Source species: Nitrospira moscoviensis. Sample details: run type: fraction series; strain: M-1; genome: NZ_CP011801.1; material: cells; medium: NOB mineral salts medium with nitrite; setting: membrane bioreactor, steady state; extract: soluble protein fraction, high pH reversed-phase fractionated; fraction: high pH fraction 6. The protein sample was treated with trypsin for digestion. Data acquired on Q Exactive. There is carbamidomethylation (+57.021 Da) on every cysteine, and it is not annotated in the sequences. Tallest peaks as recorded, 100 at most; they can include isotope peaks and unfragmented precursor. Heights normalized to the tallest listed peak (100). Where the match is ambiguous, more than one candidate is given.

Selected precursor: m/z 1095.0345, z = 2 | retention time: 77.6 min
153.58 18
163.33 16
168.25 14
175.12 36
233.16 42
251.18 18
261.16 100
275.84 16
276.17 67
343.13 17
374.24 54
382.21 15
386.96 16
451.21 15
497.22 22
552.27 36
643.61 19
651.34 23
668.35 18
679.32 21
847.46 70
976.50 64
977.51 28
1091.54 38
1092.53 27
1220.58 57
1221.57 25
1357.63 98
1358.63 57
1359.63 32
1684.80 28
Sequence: IFLMNNVHEDEPVVFETR, probability 99%
Mods: none | Calculated monoisotopic mass: 2188.0623 Da | Share of listed intensity explained: 71% | Protein match: ATP-binding protein (NITMOv2_0506, A0A0K2G8N2) | Residues: 447-464 | Taxon: Nitrospira moscoviensis
Annotated peaks: 175.12: y1, 276.17: y2, 552.27: y4, 651.34: y5, 847.46: y7, 976.50: y8, 1091.54: y9, 1220.58: y10, 1357.63: y11, 679.32: y11++, 1684.80: y14, 261.16: b2, 374.24: b3, 233.16: a2, 977.51: y8 13C, 1092.53: y9 13C